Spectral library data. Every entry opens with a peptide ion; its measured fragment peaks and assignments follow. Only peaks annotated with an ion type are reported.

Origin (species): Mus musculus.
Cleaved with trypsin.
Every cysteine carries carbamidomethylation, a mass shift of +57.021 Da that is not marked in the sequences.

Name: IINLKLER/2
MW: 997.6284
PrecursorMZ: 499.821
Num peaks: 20
102.055 4 immonium E
129.113 5 immonium R
157.109 4 y1-H2O
158.092 6 y1-NH3
175.119 62 y1
199.180 61 a2
227.175 17 b2
304.161 4 y2
329.716 6 y5++
341.219 23 b3
378.224 5 y6-NH3++
386.738 30 y6++
417.243 15 y3
443.279 27 y7++
545.346 26 y4
658.426 29 y5
755.445 14 y6-NH3
772.466 100 y6
868.524 4 y7-NH3
885.556 12 y7
Probability: 0.99

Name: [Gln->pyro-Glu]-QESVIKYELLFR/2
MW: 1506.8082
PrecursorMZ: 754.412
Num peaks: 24
101.072 13 immonium Q
102.055 7 immonium E
120.081 40 immonium F
136.076 28 immonium Y
158.092 5 y1-NH3
175.119 38 y1
242.184 12 int. IK
322.185 8 y2
328.114 15 b3
399.187 35 a4
409.171 29 b4-H2O
427.182 43 b4
435.272 6 y3
484.780 19 y7++
540.270 9 b5
541.322 9 y8++
548.355 15 y4
634.377 8 y10++
677.398 32 y5
745.401 6 prec-H2O++
831.421 7 b7
840.458 100 y6
968.561 93 y7
1081.647 41 y8
Probability: 0.99

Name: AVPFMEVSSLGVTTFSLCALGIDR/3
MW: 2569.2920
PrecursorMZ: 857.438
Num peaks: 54
120.081 53 immonium F
133.043 10 immonium C(cam)
143.118 32 a2
171.113 15 b2
173.128 8 int. SL-CO
175.120 39 y1
183.112 4 int. SL-H2O
185.092 12 int. TT-H2O
201.123 8 int. SL
203.102 5 int. TT
217.134 23 int. PF-CO
221.129 7 int. TF-CO
232.075 6 int. CA
235.107 5 int. FS
240.134 7 int. SLG-H2O
245.128 28 int. PF
249.124 3 int. TF
258.145 5 int. SLG
261.090 4 int. ME
268.164 5 b3
273.120 4 y2-NH3
290.146 26 y2
302.168 4 int. VTT
360.156 4 int. MEV
376.169 15 int. PFM
399.224 3 int. LGID
402.703 4 y7++
403.231 14 y3
443.225 4 y4-NH3
460.252 83 y4
505.211 32 int. PFME
556.303 3 y5-NH3
573.336 36 y5
604.279 32 int. PFMEV
644.372 42 y6
675.317 14 b6
691.310 13 int. PFMEVS
774.378 9 b7
786.392 6 y7-H2O
787.369 6 y7-NH3
804.402 100 y7
861.413 3 b8
917.485 42 y8
930.431 13 b9-H2O
948.453 26 b9
986.504 6 y9-H2O
1004.519 89 y9
1043.515 7 b10-H2O
1118.548 8 b11
1133.563 4 y10-H2O
1151.590 47 y10
1252.632 28 y11
1353.685 27 y12
1509.778 11 y14
Probability: 0.99

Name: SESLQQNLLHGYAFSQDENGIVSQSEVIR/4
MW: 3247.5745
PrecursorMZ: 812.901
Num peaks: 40
101.071 11 immonium Q
102.055 8 immonium E
110.071 9 immonium H
120.081 31 immonium F
136.076 15 immonium Y
173.128 9 int. SL-CO
175.119 24 y1
185.164 7 int. IV-CO
187.107 6 int. VS
189.087 20 a2
201.123 11 int. SL
213.159 8 int. IV
216.098 10 int. SQ
217.082 23 b2
244.092 5 int. QD
286.103 14 b3-H2O
288.203 10 y2
304.113 13 b3
329.183 10 int. SLQ
331.124 6 int. SQD
387.272 6 y3
399.185 8 b4-H2O
444.211 6 int. QSEV
459.257 4 y8++
516.313 6 y4
603.346 24 y5
721.357 6 b13++
731.407 14 y6
801.417 5 y7-NH3
818.436 78 y7
917.504 100 y8
1024.479 13 b18++
1030.580 5 y9
1087.615 11 y10
1110.027 11 y20-NH3++
1183.631 29 y11-H2O
1201.649 5 y11
1370.665 5 b12
1441.707 7 b13
1588.771 6 b14
Probability: 0.99